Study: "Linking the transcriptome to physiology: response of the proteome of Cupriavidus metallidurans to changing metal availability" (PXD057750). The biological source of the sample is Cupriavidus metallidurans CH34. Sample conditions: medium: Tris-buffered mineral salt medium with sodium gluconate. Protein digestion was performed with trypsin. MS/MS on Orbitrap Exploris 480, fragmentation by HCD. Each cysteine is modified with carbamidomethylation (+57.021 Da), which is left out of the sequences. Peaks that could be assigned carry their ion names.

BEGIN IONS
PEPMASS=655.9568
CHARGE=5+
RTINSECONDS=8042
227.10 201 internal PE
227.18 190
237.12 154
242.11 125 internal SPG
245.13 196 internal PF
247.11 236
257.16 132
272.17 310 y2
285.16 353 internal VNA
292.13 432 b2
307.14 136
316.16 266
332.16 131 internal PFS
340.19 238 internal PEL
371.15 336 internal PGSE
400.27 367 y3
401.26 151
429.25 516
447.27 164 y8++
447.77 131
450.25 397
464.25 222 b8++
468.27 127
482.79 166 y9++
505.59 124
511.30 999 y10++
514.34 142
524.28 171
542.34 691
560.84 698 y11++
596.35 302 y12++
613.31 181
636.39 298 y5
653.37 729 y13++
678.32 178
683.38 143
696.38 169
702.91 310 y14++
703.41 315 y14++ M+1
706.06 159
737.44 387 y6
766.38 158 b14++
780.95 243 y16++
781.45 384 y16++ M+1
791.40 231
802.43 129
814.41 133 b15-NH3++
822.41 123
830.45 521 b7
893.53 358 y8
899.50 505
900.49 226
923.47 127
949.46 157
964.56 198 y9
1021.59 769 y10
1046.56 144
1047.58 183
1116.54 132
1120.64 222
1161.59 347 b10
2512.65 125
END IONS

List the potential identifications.
YQAKPELPFSPGSELAGVVNAVGAGVTHVKPR (confident, 99%)

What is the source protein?
NADPH:quinone oxidoreductase (Rmet_2119, Q1LLH8), residues 88 to 119.

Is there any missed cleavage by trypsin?
There are none.

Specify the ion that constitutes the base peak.
The m/z 511.30 peak is y10++, meaning the last 10 residues (GAGVTHVKPR), charge 2+.